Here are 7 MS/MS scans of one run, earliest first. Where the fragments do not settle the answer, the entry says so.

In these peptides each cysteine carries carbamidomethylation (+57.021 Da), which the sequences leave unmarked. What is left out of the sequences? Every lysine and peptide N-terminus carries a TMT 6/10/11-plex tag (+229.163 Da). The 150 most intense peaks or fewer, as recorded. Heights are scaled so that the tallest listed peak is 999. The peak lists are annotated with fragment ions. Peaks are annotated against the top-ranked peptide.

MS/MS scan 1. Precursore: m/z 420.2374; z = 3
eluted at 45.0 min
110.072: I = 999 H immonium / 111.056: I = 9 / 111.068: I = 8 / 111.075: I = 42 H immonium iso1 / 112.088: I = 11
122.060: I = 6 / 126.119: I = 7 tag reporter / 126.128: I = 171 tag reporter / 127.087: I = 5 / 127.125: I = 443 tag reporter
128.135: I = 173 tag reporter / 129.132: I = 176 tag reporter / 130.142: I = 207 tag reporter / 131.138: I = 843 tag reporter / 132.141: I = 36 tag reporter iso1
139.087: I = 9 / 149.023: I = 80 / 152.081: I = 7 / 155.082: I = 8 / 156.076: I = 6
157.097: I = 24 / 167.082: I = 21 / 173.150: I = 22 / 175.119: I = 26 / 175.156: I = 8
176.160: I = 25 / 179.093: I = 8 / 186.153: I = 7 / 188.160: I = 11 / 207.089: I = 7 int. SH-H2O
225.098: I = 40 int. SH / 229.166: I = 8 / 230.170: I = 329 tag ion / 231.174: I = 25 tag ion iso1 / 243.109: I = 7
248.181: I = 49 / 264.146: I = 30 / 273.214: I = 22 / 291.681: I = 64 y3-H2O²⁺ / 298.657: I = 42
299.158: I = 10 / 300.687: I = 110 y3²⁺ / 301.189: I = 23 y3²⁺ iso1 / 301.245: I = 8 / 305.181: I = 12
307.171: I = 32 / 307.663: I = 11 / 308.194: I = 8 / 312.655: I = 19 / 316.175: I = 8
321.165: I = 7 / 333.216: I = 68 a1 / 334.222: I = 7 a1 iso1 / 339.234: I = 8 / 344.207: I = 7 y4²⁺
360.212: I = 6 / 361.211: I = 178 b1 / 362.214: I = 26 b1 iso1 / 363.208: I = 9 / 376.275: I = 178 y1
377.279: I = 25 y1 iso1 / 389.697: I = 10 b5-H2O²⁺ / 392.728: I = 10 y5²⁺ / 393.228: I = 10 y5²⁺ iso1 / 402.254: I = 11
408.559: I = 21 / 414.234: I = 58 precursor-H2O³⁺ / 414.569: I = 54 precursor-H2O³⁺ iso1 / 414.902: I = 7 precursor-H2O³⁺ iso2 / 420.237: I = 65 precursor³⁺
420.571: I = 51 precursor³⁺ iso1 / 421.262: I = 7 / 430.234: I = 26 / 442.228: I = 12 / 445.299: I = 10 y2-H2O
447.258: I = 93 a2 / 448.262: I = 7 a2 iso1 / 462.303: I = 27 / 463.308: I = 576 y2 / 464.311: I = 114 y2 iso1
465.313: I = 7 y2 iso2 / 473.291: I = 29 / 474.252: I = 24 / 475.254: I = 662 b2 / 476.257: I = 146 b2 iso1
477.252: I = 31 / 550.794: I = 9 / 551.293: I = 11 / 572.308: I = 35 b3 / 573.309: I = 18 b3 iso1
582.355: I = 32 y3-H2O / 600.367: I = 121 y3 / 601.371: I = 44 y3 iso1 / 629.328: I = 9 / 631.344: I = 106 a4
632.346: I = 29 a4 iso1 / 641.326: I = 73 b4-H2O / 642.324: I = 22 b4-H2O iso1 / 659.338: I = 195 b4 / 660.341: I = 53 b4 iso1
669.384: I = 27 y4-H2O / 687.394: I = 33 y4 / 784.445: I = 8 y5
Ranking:
  MNPSHSK (confidence 99%)
Formula: C48[13C]8H93N13[15N]2O15S
Calculated mass: 1257.6905 Da
Precursor mass error: -0.1 ppm
Cleavages seen: 6 of 6
Residues the ladder does not order: none

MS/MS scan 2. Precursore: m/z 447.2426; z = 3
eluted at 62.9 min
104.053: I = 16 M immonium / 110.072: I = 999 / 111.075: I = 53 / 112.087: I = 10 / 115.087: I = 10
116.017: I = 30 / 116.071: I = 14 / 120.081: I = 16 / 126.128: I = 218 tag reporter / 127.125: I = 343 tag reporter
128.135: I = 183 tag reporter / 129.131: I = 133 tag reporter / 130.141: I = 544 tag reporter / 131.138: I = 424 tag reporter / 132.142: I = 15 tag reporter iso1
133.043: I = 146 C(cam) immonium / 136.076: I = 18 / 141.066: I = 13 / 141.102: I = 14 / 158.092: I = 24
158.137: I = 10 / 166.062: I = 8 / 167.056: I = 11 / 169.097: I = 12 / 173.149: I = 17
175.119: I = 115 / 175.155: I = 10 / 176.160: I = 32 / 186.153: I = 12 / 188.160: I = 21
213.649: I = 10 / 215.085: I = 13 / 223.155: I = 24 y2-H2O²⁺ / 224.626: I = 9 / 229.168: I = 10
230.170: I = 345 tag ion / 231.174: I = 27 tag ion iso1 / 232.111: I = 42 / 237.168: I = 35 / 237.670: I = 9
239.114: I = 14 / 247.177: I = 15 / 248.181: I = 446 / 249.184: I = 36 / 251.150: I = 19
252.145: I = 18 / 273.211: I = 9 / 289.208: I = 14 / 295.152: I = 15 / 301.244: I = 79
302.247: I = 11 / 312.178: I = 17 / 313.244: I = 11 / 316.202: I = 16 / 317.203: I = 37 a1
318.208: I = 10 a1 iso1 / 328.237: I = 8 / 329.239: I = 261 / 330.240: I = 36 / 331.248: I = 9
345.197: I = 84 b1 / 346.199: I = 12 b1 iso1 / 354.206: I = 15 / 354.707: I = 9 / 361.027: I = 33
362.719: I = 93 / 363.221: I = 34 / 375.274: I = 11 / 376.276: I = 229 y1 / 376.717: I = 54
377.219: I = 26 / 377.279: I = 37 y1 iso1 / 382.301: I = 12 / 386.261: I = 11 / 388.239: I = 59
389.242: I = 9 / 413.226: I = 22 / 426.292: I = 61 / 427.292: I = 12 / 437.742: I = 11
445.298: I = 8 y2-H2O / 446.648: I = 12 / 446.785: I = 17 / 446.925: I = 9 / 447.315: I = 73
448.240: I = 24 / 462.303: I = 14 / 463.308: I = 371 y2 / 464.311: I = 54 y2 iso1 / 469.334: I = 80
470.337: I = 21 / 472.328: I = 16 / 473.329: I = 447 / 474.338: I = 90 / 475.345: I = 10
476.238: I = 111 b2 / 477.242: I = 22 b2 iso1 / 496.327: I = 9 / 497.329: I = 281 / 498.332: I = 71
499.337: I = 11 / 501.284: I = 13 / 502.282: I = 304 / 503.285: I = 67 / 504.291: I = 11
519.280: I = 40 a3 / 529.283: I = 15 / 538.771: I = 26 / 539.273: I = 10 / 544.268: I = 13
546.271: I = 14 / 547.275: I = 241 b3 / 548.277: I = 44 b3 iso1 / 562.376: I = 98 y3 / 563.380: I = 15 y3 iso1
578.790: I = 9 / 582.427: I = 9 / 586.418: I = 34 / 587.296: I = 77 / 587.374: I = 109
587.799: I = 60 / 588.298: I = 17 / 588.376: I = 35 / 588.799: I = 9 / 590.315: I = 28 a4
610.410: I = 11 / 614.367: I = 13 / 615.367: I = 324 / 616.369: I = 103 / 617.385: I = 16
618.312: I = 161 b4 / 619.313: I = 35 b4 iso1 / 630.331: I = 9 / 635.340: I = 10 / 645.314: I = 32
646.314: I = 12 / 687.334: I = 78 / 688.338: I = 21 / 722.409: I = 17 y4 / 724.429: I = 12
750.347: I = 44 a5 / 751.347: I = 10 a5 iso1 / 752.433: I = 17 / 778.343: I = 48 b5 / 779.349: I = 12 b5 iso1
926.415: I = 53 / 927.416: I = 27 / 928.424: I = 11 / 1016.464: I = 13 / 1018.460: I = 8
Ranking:
  DMAACVSK (confidence 99%)
Formula: C50[13C]8H100N12[15N]2O17S2
Calculated mass: 1338.7041 Da
Precursor mass error: +1.4 ppm
Cleavages seen: 7 of 7
Residues the ladder does not order: none

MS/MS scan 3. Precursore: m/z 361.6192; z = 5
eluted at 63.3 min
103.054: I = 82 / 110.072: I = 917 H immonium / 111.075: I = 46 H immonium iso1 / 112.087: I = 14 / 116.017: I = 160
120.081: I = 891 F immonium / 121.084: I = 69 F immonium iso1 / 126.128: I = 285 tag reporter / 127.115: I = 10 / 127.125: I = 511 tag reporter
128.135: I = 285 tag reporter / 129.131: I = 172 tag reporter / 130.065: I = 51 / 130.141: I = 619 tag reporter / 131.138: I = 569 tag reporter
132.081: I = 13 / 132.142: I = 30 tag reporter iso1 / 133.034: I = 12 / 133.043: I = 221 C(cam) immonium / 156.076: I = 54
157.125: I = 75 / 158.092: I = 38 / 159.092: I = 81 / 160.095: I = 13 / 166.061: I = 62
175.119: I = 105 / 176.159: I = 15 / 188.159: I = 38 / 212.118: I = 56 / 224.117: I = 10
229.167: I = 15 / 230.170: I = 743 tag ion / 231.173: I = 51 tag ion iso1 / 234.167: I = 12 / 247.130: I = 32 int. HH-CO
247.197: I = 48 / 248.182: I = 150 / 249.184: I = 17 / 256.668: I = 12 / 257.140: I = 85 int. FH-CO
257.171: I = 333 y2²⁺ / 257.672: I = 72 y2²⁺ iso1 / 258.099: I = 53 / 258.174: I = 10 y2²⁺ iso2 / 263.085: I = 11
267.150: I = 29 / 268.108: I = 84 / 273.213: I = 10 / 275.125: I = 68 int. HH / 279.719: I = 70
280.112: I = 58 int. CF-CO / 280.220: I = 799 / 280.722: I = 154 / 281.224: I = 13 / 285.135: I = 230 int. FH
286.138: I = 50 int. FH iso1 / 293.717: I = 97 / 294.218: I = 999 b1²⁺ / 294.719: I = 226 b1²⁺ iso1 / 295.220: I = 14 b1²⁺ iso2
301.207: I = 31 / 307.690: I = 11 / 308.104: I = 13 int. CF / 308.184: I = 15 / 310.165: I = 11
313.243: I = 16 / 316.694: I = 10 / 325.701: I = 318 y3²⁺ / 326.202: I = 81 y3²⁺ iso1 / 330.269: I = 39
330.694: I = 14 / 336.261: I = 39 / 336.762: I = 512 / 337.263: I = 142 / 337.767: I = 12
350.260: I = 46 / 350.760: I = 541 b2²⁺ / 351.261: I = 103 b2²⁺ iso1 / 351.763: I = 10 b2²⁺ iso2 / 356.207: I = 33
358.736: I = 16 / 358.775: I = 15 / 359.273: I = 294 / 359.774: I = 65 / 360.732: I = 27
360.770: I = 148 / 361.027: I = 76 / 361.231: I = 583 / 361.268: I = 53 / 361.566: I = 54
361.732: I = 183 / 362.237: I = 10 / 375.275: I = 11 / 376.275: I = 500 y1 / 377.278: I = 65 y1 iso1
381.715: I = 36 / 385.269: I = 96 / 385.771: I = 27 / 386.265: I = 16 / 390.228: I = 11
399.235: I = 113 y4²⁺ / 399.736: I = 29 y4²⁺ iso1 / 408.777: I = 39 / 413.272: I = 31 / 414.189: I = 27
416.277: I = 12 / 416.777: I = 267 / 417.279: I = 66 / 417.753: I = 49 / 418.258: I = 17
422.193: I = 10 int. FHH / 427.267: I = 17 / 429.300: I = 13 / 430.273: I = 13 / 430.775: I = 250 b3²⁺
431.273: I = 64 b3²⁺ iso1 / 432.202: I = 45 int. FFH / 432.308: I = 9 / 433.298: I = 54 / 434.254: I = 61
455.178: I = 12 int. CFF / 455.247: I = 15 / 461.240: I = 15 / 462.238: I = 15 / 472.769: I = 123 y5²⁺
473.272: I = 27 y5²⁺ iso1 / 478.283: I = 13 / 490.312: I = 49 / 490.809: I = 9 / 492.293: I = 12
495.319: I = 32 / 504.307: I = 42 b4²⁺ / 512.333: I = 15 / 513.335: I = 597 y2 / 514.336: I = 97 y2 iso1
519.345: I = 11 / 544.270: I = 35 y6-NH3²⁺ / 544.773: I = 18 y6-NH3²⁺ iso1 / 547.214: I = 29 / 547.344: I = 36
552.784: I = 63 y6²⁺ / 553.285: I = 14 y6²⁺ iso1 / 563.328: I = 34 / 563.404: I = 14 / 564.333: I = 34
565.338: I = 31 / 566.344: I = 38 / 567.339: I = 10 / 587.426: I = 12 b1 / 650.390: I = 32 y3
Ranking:
  KLCFFHHK (confidence 99%)
Formula: C77[13C]12H137N18[15N]3O16S
Calculated mass: 1803.0587 Da
Precursor mass error: +0.5 ppm
Cleavages seen: 7 of 7
Residues the ladder does not order: none

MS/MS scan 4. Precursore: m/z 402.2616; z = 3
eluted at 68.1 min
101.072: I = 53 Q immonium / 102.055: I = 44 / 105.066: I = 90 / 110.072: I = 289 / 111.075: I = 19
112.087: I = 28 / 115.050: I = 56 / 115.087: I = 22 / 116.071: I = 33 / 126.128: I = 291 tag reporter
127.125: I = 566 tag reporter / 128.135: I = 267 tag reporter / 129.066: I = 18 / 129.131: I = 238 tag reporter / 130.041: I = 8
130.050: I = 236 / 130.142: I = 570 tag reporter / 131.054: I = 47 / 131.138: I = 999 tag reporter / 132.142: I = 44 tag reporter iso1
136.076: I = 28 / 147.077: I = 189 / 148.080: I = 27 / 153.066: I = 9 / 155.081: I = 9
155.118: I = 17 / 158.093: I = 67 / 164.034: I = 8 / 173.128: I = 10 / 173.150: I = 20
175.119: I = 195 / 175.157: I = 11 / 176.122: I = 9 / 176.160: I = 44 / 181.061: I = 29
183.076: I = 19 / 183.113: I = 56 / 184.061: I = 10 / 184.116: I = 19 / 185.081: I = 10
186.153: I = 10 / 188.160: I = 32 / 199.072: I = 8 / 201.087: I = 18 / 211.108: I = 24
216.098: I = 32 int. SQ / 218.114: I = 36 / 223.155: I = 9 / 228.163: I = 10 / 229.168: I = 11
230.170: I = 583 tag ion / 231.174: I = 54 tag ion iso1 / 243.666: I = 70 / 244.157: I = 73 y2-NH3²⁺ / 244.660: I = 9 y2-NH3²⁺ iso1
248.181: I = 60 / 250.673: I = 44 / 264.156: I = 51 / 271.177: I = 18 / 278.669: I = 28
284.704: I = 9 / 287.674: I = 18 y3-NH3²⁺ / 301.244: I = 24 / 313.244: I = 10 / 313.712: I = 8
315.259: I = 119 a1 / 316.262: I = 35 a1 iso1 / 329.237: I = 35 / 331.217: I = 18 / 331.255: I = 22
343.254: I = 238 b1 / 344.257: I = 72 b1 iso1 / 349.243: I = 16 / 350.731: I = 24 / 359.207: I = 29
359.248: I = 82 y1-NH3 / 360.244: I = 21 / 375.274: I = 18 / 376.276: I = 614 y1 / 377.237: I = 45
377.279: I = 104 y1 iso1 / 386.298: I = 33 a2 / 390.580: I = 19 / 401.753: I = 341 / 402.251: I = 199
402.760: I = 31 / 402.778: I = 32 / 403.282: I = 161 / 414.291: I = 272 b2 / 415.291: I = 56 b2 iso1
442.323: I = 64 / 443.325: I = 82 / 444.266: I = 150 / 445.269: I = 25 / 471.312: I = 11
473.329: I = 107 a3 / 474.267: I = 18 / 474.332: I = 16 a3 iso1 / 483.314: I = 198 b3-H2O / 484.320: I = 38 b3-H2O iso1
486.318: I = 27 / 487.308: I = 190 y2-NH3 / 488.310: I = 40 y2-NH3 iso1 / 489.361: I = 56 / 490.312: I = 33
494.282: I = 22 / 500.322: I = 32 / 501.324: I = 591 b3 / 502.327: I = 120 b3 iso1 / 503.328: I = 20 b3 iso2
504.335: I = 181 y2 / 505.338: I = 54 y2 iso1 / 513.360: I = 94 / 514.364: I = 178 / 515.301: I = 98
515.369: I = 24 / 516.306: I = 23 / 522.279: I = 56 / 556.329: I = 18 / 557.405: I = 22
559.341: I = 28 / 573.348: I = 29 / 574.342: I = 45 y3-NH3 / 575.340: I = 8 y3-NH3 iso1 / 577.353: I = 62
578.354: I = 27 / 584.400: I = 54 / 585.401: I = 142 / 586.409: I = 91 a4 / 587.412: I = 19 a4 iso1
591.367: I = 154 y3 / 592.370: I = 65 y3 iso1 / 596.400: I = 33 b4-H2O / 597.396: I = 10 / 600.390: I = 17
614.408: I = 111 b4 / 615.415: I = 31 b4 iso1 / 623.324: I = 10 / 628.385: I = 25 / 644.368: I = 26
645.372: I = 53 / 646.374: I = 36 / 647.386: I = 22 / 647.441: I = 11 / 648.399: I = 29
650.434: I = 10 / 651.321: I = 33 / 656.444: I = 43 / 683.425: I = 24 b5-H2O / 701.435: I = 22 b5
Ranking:
  IASLSQK (confidence 98%)
Formula: C48[13C]8H99N11[15N]2O15
Calculated mass: 1203.7593 Da
Precursor mass error: +3.1 ppm
Cleavages seen: 6 of 6
Residues the ladder does not order: none

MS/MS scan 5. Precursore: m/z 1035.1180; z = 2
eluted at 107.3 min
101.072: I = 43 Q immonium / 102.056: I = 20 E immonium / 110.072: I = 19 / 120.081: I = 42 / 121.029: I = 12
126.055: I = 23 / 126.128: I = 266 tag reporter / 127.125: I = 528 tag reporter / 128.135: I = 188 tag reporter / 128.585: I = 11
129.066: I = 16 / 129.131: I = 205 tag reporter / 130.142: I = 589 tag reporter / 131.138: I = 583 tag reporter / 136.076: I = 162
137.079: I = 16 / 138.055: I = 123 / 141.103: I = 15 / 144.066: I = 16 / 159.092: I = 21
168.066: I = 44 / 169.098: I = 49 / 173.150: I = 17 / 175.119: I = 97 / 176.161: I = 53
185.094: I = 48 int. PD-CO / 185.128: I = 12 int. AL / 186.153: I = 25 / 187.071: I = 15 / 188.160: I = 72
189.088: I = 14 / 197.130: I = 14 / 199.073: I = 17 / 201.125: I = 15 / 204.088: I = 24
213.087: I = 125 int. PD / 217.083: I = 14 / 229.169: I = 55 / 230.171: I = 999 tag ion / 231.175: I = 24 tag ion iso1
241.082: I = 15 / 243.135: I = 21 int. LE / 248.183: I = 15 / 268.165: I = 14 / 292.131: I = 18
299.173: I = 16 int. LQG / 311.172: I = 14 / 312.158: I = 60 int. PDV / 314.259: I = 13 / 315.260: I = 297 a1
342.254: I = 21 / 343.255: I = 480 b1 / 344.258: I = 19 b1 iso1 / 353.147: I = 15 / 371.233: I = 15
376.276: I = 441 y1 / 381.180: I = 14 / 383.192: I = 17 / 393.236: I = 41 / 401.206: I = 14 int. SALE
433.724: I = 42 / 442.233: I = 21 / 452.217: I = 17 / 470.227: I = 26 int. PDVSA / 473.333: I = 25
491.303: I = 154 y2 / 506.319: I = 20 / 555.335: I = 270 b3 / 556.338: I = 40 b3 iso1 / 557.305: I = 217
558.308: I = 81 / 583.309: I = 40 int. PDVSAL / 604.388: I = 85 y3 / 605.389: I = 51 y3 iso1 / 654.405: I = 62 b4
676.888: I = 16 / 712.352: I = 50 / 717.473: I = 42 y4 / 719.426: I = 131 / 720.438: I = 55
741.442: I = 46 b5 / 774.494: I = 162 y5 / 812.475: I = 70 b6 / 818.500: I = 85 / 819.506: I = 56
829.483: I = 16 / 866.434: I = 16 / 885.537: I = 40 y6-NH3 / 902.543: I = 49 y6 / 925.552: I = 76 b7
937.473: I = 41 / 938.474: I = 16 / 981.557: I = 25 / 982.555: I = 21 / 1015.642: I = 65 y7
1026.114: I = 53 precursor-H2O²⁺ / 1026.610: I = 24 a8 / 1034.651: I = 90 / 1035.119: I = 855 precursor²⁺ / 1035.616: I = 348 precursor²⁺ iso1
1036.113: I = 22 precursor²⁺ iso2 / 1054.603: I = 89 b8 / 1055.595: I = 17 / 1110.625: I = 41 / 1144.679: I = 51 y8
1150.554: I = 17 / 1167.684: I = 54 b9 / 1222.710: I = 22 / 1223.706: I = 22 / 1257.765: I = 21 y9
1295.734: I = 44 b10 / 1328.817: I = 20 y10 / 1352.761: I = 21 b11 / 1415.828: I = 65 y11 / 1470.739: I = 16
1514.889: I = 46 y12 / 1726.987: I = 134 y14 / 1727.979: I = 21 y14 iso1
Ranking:
  LPDVSALELQGLIDK (confidence 99%)
Formula: C88[13C]8H163N19[15N]2O28
Calculated mass: 2068.2186 Da
Precursor mass error: +1.4 ppm
Cleavages seen: 13 of 14
Residues the ladder does not order: P2-D3

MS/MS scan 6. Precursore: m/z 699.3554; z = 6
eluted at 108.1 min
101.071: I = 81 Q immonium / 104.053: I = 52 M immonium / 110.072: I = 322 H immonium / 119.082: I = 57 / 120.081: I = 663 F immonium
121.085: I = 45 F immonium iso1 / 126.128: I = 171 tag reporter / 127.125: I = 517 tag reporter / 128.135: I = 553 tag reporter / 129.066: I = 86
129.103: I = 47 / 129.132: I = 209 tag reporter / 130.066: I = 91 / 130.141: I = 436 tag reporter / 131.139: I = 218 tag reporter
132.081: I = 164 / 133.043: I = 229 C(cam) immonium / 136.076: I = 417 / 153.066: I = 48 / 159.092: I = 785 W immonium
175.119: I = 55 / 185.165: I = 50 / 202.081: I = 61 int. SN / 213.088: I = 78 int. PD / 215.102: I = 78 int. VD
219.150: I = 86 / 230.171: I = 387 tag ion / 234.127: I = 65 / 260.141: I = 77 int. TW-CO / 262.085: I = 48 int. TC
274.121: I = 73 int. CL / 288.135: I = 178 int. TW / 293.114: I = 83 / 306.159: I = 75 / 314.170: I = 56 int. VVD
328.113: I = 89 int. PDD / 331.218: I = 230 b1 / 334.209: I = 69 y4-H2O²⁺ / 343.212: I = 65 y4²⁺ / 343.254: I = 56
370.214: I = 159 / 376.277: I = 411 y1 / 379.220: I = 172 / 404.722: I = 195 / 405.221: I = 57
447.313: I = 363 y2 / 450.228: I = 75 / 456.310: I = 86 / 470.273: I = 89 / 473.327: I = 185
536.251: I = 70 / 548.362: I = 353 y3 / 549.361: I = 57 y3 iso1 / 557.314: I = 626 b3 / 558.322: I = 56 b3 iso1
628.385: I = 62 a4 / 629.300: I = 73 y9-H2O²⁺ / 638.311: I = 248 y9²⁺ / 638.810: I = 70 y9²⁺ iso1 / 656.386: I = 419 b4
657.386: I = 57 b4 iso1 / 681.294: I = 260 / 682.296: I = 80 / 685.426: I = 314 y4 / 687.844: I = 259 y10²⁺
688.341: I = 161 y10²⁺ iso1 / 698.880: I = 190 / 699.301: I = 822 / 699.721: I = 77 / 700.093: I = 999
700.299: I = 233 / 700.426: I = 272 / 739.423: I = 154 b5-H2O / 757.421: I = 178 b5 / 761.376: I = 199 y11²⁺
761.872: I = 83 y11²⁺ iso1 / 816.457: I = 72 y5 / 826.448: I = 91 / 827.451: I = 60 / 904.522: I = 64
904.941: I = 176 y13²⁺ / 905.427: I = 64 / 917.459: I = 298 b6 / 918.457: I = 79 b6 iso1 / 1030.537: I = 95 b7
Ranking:
  TPEVTCLVVDLGPDDSNVQITWFVDNTEMHTAK selected as M+1 (confidence 55%)
  TPEVTCLVVDLGPDDSDVQITWFVDNTEMHTAK (confidence 35%)
The evidence is split between these peptides.

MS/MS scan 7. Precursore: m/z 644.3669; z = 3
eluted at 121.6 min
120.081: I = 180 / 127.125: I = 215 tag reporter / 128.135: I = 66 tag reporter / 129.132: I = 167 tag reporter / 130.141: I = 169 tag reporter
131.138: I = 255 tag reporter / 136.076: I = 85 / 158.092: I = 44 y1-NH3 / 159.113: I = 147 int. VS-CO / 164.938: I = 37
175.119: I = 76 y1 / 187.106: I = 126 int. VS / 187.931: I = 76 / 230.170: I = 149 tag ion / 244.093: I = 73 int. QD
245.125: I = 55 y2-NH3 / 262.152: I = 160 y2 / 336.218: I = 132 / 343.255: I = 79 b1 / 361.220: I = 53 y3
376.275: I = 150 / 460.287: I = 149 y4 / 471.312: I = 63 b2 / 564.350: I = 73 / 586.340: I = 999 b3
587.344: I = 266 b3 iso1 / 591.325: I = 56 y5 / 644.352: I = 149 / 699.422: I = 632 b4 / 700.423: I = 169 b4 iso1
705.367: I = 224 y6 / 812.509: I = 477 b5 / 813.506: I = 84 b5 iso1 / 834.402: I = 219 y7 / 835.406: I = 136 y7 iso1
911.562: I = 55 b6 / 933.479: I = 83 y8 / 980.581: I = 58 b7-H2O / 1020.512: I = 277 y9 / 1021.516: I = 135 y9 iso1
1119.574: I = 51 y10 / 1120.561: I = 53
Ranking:
  LQDILVSVENMVVSR (confidence 99%)
Formula: C81[13C]4H148N21[15N]O26S
Calculated mass: 1930.0760 Da
Precursor mass error: +1.5 ppm
Cleavages seen: 14 of 14
Residues the ladder does not order: none

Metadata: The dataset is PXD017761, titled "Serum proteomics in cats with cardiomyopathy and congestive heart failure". The sample material stems from Felis catus. Sample details: material: serum. Proteins were cut into peptides with trypsin. MS used: Q Exactive.